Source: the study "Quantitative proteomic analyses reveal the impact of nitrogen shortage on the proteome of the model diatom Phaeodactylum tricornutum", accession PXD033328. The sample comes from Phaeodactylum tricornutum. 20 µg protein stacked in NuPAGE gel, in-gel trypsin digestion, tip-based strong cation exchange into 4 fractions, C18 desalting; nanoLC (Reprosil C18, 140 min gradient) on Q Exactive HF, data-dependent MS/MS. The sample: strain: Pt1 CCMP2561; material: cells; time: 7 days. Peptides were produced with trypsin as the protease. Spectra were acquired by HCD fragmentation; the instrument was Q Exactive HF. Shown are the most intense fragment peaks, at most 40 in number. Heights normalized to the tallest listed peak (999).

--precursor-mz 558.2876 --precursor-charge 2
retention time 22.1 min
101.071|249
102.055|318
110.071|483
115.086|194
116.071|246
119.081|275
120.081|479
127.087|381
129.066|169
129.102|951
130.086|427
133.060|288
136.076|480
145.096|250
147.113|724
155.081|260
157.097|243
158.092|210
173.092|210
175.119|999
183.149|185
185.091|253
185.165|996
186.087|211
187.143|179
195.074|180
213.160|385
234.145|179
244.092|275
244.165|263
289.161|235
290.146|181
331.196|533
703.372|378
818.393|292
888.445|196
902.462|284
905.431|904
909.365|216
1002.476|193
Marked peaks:
175.12: y1 +R
703.37: y6
818.39: y7 +D
905.43: y8 +S
1002.48: y9 +P
158.09: y1-NH3
183.15: a2
101.07: Imm-Q
102.06: Imm-E
Hits:
1. LPSDSALQER, 0.99
Molecular formula: C46H78N14O18; Precursor error: -1.1 ppm; Share of listed intensity explained: 26%; Bond coverage: 5 of 9; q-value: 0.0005; Protein match: Uncharacterized protein (PTTT1_LOCUS36256, A0A8J9T8I1); Residues: 60-69; Neutral mass: 1114.561 Da; Residues the ladder does not order: S5-E9